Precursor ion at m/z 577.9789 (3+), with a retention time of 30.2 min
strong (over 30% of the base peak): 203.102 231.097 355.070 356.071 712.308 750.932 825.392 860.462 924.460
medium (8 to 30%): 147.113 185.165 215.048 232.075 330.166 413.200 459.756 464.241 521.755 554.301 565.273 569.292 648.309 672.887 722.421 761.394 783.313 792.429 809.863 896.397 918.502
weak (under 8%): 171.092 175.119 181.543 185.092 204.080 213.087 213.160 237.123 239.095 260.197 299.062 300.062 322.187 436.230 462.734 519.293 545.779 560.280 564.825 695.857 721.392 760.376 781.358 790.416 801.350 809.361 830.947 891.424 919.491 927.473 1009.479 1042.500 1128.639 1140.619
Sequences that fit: {"AC[Carbamidomethyl]GVSRPVIAC[Propionamide]SVTIK": "70%"}
Assignments: y(1) at 147.113; a(2) at 204.080; b(2) at 232.075; y(2) at 260.197; y(15)+++ at 554.301; y(12)++ at 672.887; y(6) at 721.392; y(13)++ at 722.421; y(14)++ at 750.932; y(7) at 792.429; y(15)++ at 830.947

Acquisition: The origin of the sample is Homo sapiens. The sample: strain: JVM2; material: nuclear protein extract; genotype: BioID2-SOX11 fusion; treatment: doxycycline 0.1 ug/mL and biotin 50 uM; time: 24 h; extract: streptavidin pull-down of biotinylated proteins. Proteins were subjected to digestion with trypsin. The spectra come from Orbitrap Fusion Lumos, and fragmentation was by HCD.